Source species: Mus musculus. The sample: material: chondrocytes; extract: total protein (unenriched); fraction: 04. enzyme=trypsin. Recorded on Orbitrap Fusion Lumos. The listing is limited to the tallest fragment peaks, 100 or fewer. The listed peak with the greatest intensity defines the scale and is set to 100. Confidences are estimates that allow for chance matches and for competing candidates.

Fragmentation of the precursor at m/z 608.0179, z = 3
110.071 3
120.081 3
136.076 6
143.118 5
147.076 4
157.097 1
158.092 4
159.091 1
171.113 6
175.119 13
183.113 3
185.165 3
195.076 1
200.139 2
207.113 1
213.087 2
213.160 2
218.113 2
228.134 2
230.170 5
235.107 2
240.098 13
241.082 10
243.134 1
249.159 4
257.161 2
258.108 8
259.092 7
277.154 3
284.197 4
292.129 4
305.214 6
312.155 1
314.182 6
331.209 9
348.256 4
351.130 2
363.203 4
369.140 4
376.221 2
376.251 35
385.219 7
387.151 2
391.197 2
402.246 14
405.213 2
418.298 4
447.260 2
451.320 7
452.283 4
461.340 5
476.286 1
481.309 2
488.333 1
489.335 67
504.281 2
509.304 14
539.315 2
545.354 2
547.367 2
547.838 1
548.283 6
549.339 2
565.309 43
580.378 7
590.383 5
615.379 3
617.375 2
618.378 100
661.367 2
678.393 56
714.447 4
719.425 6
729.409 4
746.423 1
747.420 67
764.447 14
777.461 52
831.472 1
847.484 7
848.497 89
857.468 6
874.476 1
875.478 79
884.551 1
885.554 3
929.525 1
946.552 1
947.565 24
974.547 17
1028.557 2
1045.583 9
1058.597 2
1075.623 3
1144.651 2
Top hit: (tmtpro)-AIEEQVAVIYAGVR, probability 99%
Modified residues: a TMTpro tag on the N-terminus; Chemical formula: C76[13C]7H137N19[15N]2O24; Error: -0.1 ppm; Cleavages seen: 12 of 13; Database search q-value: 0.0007; From protein: ATP synthase F(1) complex subunit alpha, mitochondrial (Atp5f1a, Q03265); Position in protein: 480-493; Taxon: Mus musculus; Precursor neutral mass: 1821.032 Da; Cleavage: one end was not made by the enzyme; Order not fixed by the main ion series: G12-V13
Annotated peaks:
175.12 y1
331.21 y3
402.25 y4
565.31 y5
678.39 y6
777.46 y7
848.50 y8
947.57 y9
1075.62 y10
376.25 b1
489.34 b2
618.38 b3
747.42 b4
875.48 b5
974.55 b6
1045.58 b7
1144.65 b8
158.09 y1-NH3
257.16 y2-NH3
314.18 y3-NH3
385.22 y4-NH3
548.28 y5-NH3
661.37 y6-NH3
831.47 y8-NH3
1058.60 y10-NH3
729.41 b4-H2O
857.47 b5-H2O
1028.56 b7-NH3
348.26 a1
461.34 a2
590.38 a3
719.43 a4
847.48 a5
946.55 a6
143.12 int VA-CO
157.10 int GV
171.11 int VA
185.17 int VI-CO
200.14 int QV-CO
207.11 int YA-CO
213.16 int VI
228.13 int QV
235.11 int YA
240.10 int EQ-H2O
241.08 int EE-H2O
243.13 int IE
249.16 int IY-CO
258.11 int EQ
259.09 int EE
277.15 int IY
284.20 int AVI
292.13 int YAG
369.14 int EEQ-H2O
376.22 int VIY
387.15 int EEQ
391.20 int YAGV
405.21 int IYAG
447.26 int AVIY
136.08 imm. Y
305.21 whole tag